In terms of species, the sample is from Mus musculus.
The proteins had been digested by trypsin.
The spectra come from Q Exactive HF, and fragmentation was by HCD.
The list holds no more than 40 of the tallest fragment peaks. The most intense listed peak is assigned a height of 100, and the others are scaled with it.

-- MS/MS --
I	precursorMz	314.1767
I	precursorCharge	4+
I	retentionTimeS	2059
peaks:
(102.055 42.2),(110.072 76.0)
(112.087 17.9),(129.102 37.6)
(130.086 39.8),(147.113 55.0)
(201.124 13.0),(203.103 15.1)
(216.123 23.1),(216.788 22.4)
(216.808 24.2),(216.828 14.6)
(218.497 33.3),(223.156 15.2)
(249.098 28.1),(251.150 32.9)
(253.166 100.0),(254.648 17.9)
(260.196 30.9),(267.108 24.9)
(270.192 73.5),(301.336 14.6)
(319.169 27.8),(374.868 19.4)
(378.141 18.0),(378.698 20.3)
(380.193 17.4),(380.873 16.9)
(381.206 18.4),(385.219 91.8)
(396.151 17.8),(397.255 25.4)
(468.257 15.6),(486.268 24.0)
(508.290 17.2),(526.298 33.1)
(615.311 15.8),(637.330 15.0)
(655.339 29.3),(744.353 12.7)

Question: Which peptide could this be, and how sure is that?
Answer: IRLDTEEHLK
Posterior probability: 99%
Next best: none in contention

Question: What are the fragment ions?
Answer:
102.055: imm. E
110.072: imm. H
112.087: imm. R-NH3
129.102: y1-H2O
130.086: y1-NH3
147.113: y1
223.156: internal-HL-CO
249.098: internal-EH-H2O
251.150: internal-HL
253.166: b2-NH3
254.648: y4-H2O^2+
260.196: y2
267.108: internal-EH
270.192: b2
319.169: y5-H2O^2+
378.141: internal-EEH-H2O
378.698: y6^2+
380.193: internal-EHL
380.873: y9^3+
381.206: y9^3+ M+1
385.219: internal-RLD
396.151: internal-EEH
397.255: y3
486.268: internal-RLDT
508.290: y4-H2O
526.298: y4
637.330: y5-H2O
655.339: y5

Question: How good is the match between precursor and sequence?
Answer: The deviation from the calculated m/z of 314.1767 is +0.1 ppm.

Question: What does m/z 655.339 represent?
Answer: mz=655.339; ion=y5; description=the last 5 residues (EEHLK), charge 1+